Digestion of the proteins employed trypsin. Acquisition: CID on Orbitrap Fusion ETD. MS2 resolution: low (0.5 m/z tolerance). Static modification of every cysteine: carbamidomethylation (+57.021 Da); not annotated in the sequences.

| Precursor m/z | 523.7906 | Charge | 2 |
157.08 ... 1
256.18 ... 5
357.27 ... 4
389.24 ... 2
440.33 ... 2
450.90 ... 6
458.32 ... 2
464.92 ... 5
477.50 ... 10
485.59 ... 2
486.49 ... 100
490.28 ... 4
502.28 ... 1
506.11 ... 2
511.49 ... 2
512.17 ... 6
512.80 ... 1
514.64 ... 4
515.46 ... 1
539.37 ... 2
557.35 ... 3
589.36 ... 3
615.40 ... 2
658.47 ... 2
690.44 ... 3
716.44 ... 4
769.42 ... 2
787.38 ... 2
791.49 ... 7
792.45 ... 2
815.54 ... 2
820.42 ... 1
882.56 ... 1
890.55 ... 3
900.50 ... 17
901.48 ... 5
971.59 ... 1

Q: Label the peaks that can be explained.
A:
* 389.24 = y4
* 490.28 = y5 +T
* 589.36 = y6 +V
* 690.44 = y7 +T
* 791.49 = y8 +T
* 890.55 = y9 +V
* 256.18 = b2 +(carb)-LV
* 357.27 = b3 +T
* 458.32 = b4 +T
* 557.35 = b5 +V
* 658.47 = b6 +T
* 900.50 = b8 +EI
* 971.59 = b9 +A
* 440.33 = b4-H2O
* 539.37 = b5-H2O
* 769.42 = b7-H2O
* 882.56 = b8-H2O
* 792.45 = y8 M+1
* 901.48 = b8 M+1

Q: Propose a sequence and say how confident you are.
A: (carb)-LVTTVTEIAG (confidence 85%)

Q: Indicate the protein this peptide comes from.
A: Adenylyl cyclase-associated protein 1 (Cap1, P40124), residues 465 to 474.

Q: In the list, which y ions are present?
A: y4, y5, y6, y7, y8 and y9.

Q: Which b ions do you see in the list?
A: b2, b3, b4, b5, b6, b8 and b9.